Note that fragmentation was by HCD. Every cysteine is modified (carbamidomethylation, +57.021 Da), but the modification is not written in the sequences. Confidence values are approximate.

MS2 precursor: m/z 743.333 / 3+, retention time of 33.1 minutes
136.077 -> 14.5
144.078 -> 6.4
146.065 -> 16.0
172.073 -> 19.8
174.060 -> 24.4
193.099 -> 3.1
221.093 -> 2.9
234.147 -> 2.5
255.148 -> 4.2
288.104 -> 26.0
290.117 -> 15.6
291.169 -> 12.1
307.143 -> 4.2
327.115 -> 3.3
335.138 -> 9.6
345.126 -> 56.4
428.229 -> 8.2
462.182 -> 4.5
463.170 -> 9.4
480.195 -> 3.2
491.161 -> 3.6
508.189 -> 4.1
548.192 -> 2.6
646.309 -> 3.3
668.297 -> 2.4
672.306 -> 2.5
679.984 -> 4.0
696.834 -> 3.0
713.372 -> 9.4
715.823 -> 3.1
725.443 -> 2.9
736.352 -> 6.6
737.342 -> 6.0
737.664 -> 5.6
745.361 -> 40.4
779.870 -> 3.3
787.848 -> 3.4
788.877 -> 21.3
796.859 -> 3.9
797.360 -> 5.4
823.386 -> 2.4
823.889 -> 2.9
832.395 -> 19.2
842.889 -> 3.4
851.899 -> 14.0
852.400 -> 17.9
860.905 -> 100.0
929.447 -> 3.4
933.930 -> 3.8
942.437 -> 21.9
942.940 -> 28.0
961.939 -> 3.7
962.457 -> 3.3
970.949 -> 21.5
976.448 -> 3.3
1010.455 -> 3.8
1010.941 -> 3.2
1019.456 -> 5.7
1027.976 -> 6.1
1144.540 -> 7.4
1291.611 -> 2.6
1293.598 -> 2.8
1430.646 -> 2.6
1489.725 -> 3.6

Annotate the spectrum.
m/z 136.08: imm(Y)
m/z 144.08: int(NG-CO)
m/z 146.07: a1
m/z 172.07: int(NG)
m/z 174.06: b1
m/z 193.10: int(GY-CO)
m/z 221.09: int(GY)
m/z 234.15: y2
m/z 288.10: b2
m/z 291.17: y3
m/z 327.12: b3-H2O
m/z 335.14: int(NGY)
m/z 345.13: b3
m/z 428.23: y4
m/z 480.20: a4
m/z 491.16: b4-NH3
m/z 508.19: b4
m/z 646.31: y11++
m/z 696.83: y12++
m/z 713.37: y6
m/z 736.35: y13-H2O++
m/z 737.66: p-NH3+++
m/z 745.36: y13++
m/z 779.87: y14-H2O++
m/z 788.88: y14++
m/z 823.39: y15-H2O++
m/z 823.89: y15-H2O++ isotope
m/z 832.40: y15++
m/z 851.90: y16-H2O++
m/z 852.40: y16-H2O++ isotope
m/z 860.91: y16++
m/z 929.45: y8
m/z 933.93: y17-NH3++
m/z 942.44: y17++
m/z 942.94: y17++ isotope
m/z 961.94: y18-H2O++
m/z 970.95: y18++
m/z 1019.46: y19-NH3++
m/z 1027.98: y19++
m/z 1144.54: y10
m/z 1291.61: y11
m/z 1489.73: y13

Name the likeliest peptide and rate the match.
(ac)-MNGYGSSPTFSQTDREHGSK
Confidence in the match: 99%

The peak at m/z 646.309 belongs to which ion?
Peak m/z 646.309 -> y11++: the last 11 residues (FSQTDREHGSK), charge 2+.